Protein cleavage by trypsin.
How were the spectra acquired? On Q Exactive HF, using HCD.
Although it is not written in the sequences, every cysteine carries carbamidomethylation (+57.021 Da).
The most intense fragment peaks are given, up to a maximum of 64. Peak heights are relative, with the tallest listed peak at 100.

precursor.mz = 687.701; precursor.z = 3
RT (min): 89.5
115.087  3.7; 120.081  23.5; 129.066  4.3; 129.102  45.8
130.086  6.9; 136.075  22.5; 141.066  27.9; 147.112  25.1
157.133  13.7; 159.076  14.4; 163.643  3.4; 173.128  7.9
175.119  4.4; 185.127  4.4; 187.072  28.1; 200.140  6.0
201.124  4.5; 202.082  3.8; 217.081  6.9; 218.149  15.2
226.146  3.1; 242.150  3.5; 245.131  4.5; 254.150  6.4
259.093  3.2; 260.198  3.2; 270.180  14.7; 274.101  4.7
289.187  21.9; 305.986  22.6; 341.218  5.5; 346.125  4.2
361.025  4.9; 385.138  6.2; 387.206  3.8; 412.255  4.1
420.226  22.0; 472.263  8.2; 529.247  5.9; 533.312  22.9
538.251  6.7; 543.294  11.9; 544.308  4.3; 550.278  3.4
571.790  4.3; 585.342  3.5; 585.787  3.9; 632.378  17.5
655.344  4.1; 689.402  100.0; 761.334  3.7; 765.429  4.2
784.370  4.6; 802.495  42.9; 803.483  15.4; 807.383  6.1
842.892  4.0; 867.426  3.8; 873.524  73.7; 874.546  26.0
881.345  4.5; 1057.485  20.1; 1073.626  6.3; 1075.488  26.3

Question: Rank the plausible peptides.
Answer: ADSEETKLNSIALGVLMAAK
Assignment confidence: firm

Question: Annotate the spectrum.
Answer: y1-H2O at 129.102; y1-NH3 at 130.086; y1 at 147.112; IA-CO internal at 157.133; a2 at 159.076; IA internal at 185.127; b2 at 187.072; y2-H2O at 200.140; y2-NH3 at 201.124; NS internal at 202.082; SE internal at 217.081; y2 at 218.149; ALG internal at 242.150; LM internal at 245.131; EE internal at 259.093; LGV internal at 270.180; b3 at 274.101; y3 at 289.187; ALGV internal at 341.218; SEE internal at 346.125; b4-H2O at 385.138; LMAA internal at 387.206; y4 at 420.226; b10-H2O++ at 529.247; y5 at 533.312; b10++ at 538.251; y12-H2O++ at 585.342; b11-H2O++ at 585.787; y6 at 632.378; y7 at 689.402; b7 at 761.334; y8 at 802.495; y9 at 873.524; b10-H2O at 1057.485; y11 at 1073.626; b10 at 1075.488

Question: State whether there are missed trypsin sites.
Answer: Number missed: 1, directly after K7.

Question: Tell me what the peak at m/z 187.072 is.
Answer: The peak at m/z 187.072 comes from b2, that is, the first 2 residues (AD), charge 1+.